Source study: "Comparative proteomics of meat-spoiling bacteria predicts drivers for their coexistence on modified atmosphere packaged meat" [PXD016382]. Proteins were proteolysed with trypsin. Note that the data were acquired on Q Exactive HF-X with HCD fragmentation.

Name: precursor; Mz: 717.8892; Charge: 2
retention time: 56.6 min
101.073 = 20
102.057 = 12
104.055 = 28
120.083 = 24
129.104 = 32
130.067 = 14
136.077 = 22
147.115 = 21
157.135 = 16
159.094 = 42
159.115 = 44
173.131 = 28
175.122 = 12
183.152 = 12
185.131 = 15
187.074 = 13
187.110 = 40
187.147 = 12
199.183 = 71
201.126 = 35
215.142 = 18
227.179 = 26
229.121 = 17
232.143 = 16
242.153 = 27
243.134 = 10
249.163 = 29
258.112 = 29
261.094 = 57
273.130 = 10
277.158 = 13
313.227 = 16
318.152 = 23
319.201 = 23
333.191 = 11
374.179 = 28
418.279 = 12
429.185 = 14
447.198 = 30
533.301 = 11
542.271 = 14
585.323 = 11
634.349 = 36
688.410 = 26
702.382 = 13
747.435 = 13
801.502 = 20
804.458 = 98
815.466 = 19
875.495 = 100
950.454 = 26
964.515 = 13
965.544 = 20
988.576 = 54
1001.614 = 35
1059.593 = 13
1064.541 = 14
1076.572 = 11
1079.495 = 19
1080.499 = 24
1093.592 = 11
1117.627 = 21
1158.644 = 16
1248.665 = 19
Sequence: SVMELAGITDVTAK (prob. 0.99)
Chemical formula: C61H107N15O22S
Calculated mass: 1433.7436 Da
Mass error: +14.1 ppm
Share of listed intensity explained: 46%
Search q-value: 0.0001
Source protein: Small ribosomal subunit protein uS5 (rpsE, A0AB35FZU4)
Residues: 115-128
Measured neutral mass: 1433.764 Da
Peak identities:
m/z 102.06: imm. E
m/z 104.06: imm. M
m/z 129.10: y1-18
m/z 147.12: y1
m/z 159.12: a2
m/z 187.11: b2
m/z 201.13: y2-17
m/z 242.15: internal-LAG
m/z 318.15: b3
m/z 319.20: y3
m/z 374.18: internal-MEL
m/z 429.19: b4-18
m/z 447.20: b4
m/z 533.30: y5
m/z 542.27: b5-18
m/z 634.35: y6
m/z 747.44: y7
m/z 804.46: y8
m/z 875.50: y9
m/z 988.58: y10
m/z 1117.63: y11
m/z 1248.67: y12